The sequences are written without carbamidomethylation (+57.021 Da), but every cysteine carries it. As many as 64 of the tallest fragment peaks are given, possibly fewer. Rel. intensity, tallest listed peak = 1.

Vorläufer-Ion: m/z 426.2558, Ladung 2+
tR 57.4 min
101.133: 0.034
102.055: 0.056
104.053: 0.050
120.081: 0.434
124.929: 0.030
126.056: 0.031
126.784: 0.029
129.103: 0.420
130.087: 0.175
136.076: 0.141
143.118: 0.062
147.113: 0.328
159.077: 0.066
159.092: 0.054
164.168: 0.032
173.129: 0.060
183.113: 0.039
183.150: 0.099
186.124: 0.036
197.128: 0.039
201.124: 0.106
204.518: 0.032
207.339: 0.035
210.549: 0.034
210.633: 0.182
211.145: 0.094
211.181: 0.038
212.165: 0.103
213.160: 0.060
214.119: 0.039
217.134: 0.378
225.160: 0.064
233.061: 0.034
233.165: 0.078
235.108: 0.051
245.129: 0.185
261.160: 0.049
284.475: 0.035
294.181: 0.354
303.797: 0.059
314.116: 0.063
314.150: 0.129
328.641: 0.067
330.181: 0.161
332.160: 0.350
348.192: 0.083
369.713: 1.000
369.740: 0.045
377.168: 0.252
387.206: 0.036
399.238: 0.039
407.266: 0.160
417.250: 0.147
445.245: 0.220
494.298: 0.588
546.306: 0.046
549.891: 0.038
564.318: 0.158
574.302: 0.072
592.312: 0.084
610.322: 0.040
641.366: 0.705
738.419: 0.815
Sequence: IPFSLFK
Confidence in the match: 0.95
Next best: n/a
Monoisotopic mass: 850.4953 Da; Share of listed intensity explained: 77%; Protein match: Ropporin-1-like protein (LOC116307209, A0A6P8J159); Residues: 163-169; Neutral mass: 850.497 Da
Fragment matches:
| m/z | ion |
|---|---|
| 120.081 | imm. F |
| 129.103 | y1-H2O |
| 130.087 | y1-NH3 |
| 147.113 | y1 |
| 173.129 | internal SL-CO |
| 183.113 | internal SL-H2O |
| 183.150 | a2 |
| 201.124 | internal SL |
| 211.145 | b2 |
| 217.134 | internal PF-CO |
| 233.165 | internal LF-CO |
| 235.108 | internal FS |
| 245.129 | internal PF |
| 261.160 | internal LF |
| 294.181 | y2 |
| 314.150 | internal PFS-H2O |
| 330.181 | internal FSL-H2O |
| 332.160 | internal PFS |
| 348.192 | internal FSL |
| 369.713 | y6^2 |
| 407.266 | y3 |
| 417.250 | p-H2O^2 |
| 445.245 | b4 |
| 494.298 | y4 |
| 592.312 | internal PFSLF |
| 641.366 | y5 |
| 738.419 | y6 |

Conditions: The sample was taken from Actinia fragacea. Sample details: extract: SDT buffer protein extract, trypsin digest. The proteins underwent trypsin digestion. The fragmentation method was HCD, and the measurements were made on Q Exactive HF.